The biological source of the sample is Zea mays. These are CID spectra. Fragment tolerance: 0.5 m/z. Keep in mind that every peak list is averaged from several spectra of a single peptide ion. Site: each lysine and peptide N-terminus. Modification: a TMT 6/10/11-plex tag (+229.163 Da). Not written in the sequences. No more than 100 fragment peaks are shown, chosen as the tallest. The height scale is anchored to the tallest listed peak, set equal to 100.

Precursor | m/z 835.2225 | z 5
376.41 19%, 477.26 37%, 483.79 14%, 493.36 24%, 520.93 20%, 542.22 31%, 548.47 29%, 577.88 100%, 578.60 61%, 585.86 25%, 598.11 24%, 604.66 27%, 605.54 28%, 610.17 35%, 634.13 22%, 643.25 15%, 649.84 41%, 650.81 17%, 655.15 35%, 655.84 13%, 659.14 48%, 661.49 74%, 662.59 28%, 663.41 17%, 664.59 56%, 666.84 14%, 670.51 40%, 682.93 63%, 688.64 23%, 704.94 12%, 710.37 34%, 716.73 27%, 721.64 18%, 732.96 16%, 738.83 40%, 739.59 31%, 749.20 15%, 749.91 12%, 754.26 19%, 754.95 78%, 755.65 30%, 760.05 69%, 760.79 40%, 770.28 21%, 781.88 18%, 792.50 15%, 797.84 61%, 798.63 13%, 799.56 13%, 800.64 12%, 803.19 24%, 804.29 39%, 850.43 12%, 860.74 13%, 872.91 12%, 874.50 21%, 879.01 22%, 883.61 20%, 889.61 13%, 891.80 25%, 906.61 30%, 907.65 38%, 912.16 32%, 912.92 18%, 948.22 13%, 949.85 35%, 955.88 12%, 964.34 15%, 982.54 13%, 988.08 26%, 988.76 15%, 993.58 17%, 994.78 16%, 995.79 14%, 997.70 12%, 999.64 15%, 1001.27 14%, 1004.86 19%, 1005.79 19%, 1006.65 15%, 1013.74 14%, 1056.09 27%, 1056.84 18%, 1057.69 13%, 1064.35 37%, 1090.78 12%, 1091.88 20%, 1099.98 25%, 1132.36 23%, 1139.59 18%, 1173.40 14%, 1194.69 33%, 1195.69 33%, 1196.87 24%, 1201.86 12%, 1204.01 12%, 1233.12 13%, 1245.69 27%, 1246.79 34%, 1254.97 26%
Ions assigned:
y1 +K: 376.41
y2 +T: 477.26
y3 +A: 548.47
y4 +L: 661.49
y9: 1194.69
b7: 982.54
b9(2+) +GD: 577.88
b11(2+) +QG: 670.51
b12(2+) +H: 738.83
b13(2+) +M: 804.29
b15(2+) +FG: 906.61
b17(3+) +YA: 682.93
b19(3+) +TD: 754.95
b20(3+) +E: 797.84
b21(2+) +T: 1246.79
y17(2+) or y27(3+): 1064.35
y4 13C: 662.59
Likeliest peptide: RPEEIGAGDQGHMFGYATDETPELM[Oxidation]PLSHVLATK
Probability correct: 60%
Alternative assignments: RPEEIGAGDQGHM[Oxidation]FGYATDETPELMPLSHVLATK, 40%